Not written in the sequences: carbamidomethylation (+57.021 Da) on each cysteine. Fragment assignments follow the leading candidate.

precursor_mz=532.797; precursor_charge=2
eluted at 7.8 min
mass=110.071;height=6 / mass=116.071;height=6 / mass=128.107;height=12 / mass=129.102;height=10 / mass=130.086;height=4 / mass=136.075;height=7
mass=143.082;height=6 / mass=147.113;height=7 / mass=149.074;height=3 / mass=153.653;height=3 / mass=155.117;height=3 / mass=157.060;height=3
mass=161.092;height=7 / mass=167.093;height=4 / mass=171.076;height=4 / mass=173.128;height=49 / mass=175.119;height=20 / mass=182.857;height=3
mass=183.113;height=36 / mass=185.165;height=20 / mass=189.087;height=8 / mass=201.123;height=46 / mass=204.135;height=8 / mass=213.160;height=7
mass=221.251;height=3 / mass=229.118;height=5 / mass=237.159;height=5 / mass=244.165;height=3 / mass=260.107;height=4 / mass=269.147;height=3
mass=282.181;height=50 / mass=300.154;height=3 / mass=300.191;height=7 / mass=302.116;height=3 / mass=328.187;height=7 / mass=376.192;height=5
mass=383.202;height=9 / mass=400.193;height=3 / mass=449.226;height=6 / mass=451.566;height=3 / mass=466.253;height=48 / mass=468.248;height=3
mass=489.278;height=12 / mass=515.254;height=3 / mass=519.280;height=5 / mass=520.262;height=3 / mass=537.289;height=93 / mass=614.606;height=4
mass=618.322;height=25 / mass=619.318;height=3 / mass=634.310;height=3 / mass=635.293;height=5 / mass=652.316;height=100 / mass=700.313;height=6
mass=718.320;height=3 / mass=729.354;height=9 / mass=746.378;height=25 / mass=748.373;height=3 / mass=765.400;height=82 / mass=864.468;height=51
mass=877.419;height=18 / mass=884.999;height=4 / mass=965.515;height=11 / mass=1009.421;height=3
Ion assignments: 175.12 -> y1, 466.25 -> y4, 537.29 -> y5, 269.15 -> y5^2, 652.32 -> y6, 765.40 -> y7, 383.20 -> y7^2, 864.47 -> y8, 965.52 -> y9, 201.12 -> b2, 300.19 -> b3, 449.23 -> y4-17, 520.26 -> y5-17, 634.31 -> y6-18, 635.29 -> y6-17, 748.37 -> y7-17, 183.11 -> b2-18, 282.18 -> b3-18, 173.13 -> a2, 185.17 -> internal VI-28, 213.16 -> internal VI, 229.12 -> internal ID, 300.15 -> internal IDA, 328.19 -> internal VID, 110.07 -> imm H
Best hit: VTVIDAPGHR
Confidence: 0.99
Mods: none | Elemental formula: C46H77N15O14 | Monoisotopic mass: 1063.5774 Da | Intensity explained: 73% | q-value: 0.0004 | Protein match: Elongation factor 1-alpha (TEF1, P02994) | Residues: 87-96 | Taxon: Saccharomyces cerevisiae | Residues whose order the peaks leave open: P7-H9

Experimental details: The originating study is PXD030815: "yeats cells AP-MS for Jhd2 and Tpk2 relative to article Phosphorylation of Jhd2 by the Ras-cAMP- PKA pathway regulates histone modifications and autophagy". The biological material was derived from Saccharomyces cerevisiae. The study asks how glucose availability, via the Ras-cAMP-PKA pathway, regulates histone H3K4 trimethylation through phosphorylation of the demethylase Jhd2 by the PKA subunit Tpk2. Affinity purification-mass spectrometry of tagged Jhd2 and Tpk2 from yeast was used to find interacting proteins and to map Jhd2 phosphorylation sites (S321, S340). The sample: material: affinity-purified protein complexes from cell lysate; medium: YPD rich medium; time: grown to OD600 1.0; extract: anti-FLAG or IgG bead affinity purification, on-bead trypsin digest. Digestion enzyme: trypsin. Tandem mass spectra were obtained on Q Exactive HF by means of HCD fragmentation.